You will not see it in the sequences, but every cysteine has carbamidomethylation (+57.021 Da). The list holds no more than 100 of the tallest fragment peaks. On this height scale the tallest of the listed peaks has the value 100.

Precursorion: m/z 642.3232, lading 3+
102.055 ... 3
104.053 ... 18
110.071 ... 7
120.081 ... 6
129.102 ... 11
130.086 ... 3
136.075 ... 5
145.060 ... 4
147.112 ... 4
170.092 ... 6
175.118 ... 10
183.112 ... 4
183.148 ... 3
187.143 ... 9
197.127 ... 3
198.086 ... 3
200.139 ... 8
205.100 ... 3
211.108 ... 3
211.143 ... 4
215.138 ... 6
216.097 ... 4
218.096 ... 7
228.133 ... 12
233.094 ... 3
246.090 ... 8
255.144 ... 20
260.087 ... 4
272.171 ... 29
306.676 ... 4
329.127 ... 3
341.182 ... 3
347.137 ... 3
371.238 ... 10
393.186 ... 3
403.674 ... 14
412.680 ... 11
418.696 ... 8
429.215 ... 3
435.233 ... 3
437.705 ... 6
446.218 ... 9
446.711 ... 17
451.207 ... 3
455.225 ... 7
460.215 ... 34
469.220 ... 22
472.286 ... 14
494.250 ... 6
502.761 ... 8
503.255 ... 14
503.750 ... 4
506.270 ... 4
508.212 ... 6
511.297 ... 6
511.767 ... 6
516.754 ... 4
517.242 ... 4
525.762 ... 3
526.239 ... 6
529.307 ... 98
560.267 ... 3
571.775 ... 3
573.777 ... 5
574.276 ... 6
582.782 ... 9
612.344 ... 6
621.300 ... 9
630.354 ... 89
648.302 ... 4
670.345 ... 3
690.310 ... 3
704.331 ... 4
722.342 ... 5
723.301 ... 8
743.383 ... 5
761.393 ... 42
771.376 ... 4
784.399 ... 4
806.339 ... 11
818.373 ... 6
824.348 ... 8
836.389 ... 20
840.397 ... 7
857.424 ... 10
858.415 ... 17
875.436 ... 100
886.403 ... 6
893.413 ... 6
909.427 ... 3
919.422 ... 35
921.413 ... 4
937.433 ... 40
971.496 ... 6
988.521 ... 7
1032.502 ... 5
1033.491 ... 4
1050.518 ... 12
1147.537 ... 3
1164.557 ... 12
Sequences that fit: {"LPSHADTNTLNMTGTVPR": "99%"}
PTMs: none
Error: +0.3 ppm
Share of listed intensity explained: 77%
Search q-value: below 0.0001
Observed mass: 1923.948 Da
Peak assignments:
- imm. M, 104.053
- imm. H, 110.071
- y1, 175.118
- a2, 183.148
- int(TL-CO), 187.143
- int(VP), 197.127
- int(TN-H2O), 198.086
- int(MT-CO), 205.100
- b2, 211.143
- int(TL), 215.138
- int(TN), 216.097
- int(NM-CO), 218.096
- y4-NH3++, 228.133
- int(MT), 233.094
- int(NM), 246.090
- y2-NH3, 255.144
- y2, 272.171
- y6-H2O++, 306.676
- int(NMT-H2O), 329.127
- int(NMT), 347.137
- y3, 371.238
- int(PSHA), 393.186
- b8++, 418.696
- y8-H2O++, 429.215
- b4, 435.233
- b9-H2O++, 460.215
- b9++, 469.220
- y4, 472.286
- b5, 506.270
- int(PSHAD), 508.212
- y5-H2O, 511.297
- b10-H2O++, 516.754
- b10++, 525.762
- y5, 529.307
- b11-H2O++, 573.777
- b11-NH3++, 574.276
- b11++, 582.782
- y6-H2O, 612.344
- b6, 621.300
- y6, 630.354
- b12++, 648.302
- b13-NH3++, 690.310
- b7-H2O, 704.331
- b7, 722.342
- y7-H2O, 743.383
- y7, 761.393
- b8-H2O, 818.373
- b8, 836.389
- y8-H2O, 857.424
- y8-NH3, 858.415
- y8, 875.436
- b9-H2O, 919.422
- b9, 937.433
- y9-NH3, 971.496
- y9, 988.521
- b10-H2O, 1032.502
- b10-NH3, 1033.491
- b10, 1050.518
- b11-NH3, 1147.537
- b11, 1164.557

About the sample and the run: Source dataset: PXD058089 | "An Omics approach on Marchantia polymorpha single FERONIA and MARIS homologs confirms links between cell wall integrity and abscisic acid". The sample was taken from Marchantia polymorpha. Experimental condition: run type: fraction series; material: thallus with rhizoids; pooled conditions: Tak-1, Tak-2, Mpfer-1, Mpmri-1; extract: strong cation exchange fractionation; fraction: SCX fraction 8. Enzyme used for proteolysis: trypsin. How were the spectra acquired? On Q Exactive Plus, using HCD.